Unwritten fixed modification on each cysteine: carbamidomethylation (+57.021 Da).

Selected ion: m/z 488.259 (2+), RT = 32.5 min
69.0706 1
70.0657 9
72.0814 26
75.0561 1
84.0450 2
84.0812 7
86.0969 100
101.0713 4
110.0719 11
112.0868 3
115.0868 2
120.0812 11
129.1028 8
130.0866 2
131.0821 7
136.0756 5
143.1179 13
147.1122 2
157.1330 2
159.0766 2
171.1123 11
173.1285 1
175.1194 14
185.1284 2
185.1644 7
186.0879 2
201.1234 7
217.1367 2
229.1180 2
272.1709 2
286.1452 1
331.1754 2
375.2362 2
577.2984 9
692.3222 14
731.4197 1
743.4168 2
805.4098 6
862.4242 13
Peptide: LGLDSDTVR (secure, 99%)
Theoretical neutral mass: 974.5033 Da | Cleavages seen: 6 of 8 | Measured neutral mass: 974.503 Da
Peak annotations: 72.08: Imm-V, 86.10: Imm-L/I, 112.09: Imm-R-17, 143.12: a2, 171.11: b2, 173.13: int TV-28, 175.12: y1, 201.12: int TV, 229.12: int LD, 375.24: y3, 577.30: y5, 692.32: y6, 805.41: y7, 862.42: y8

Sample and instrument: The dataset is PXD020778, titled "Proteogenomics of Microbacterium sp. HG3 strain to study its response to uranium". The origin of the sample is Microbacterium sp. The sample: strain: HG3. The enzyme used for digestion was trypsin. For these measurements the instrument was Q Exactive HF.